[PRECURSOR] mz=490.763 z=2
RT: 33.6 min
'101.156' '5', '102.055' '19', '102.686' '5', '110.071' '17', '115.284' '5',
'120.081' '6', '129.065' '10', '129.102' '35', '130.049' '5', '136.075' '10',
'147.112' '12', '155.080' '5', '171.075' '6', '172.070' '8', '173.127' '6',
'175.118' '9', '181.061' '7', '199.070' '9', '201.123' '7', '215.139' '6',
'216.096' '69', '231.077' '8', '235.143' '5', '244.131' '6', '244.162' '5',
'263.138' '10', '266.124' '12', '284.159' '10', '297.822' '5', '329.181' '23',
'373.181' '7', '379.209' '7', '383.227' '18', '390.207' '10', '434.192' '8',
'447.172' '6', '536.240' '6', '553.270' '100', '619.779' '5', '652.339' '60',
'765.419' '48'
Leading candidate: TNLVYSQR
Posterior probability: 99%
Next best: none
Mods: none; Theoretical neutral mass: 979.5087 Da; Bond coverage: 5 of 7; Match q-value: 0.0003; From protein: GntR family transcriptional regulator (GXM18_20745, A0ABX6JG44); Location: 61-68
Peak labels: 175.118 -> y1 +R | 390.207 -> y3 +SQ | 553.270 -> y4 +Y | 652.339 -> y5 +V | 765.419 -> y6 +L | 216.096 -> b2 +TN | 329.181 -> b3 +L | 373.181 -> y3-NH3 | 536.240 -> y4-NH3 | 199.070 -> b2-NH3 | 235.143 -> internal-VY-CO | 263.138 -> internal-VY | 136.075 -> immonium Y

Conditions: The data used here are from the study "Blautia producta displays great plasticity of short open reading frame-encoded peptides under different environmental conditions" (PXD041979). The sample was sourced from Blautia producta ATCC 27340 = DSM 2950. Sample conditions: strain: DSM 2950; genome: CP039126; material: cells; time: exponential phase; medium: YCFA; extract: low-molecular-weight fraction, basic depletion (ACN/TEAB). For digestion, trypsin was used. The data were collected using HCD fragmentation.